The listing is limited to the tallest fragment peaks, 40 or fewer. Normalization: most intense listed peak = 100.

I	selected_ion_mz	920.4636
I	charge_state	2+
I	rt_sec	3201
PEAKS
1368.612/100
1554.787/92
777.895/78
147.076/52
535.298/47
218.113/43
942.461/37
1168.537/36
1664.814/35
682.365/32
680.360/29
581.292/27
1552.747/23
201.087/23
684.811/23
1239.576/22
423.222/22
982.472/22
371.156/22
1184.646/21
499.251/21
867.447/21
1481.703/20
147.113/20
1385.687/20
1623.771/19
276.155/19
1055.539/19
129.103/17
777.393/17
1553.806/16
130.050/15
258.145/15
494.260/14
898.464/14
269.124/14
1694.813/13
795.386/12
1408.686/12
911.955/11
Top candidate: ASQPASDKIFDVSAFEK (prob. 0.99)
Mods: none
Formula: C82H126N20O28
Theoretical neutral mass: 1838.9050 Da
Share of listed intensity explained: 33%
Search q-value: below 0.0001
Protein: 60S ribosomal protein L22 (SMACR_06549, A0A8S8ZXL2)
Protein positions: 24-40
Observed mass: 1838.913 Da
Order not shown by the fragments: A1-Q3, P4-A5, S6-K8
Annotation: 129.103 (y1-H2O), 147.113 (y1), 258.145 (y2-H2O), 269.124 (b3-H2O), 276.155 (y2), 371.156 (internal PASD), 423.222 (y3), 494.260 (y4), 499.251 (internal PASDK), 581.292 (y5), 680.360 (y6), 777.393 (y14^2), 795.386 (y7), 898.464 (b9), 942.461 (y8), 1055.539 (y9), 1385.687 (y12), 1664.814 (y15-NH3)

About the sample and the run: Origin (species): Sordaria macrospora. Sample conditions: strain: R19027 (wild type); genotype: wild type; genome: PRJNA391581; material: mycelium; time: 7 days; medium: BMM liquid medium; method: trypsin digestion, pH 8. Proteolytic enzyme: trypsin.